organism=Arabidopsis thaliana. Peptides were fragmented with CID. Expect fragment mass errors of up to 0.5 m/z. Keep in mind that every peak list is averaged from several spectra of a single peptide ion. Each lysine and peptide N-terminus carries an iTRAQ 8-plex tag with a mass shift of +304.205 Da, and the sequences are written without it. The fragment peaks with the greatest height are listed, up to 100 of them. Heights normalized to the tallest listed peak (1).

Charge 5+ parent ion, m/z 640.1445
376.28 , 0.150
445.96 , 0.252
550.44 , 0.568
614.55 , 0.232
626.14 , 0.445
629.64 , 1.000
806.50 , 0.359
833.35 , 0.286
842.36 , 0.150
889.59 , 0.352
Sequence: ATTEVGEAPATTTEAETTELPEIVK (confidence 0.60)
Fragment ions: 376.28 = b1, 550.44 = y2, 806.50 = b5, 889.59 = y5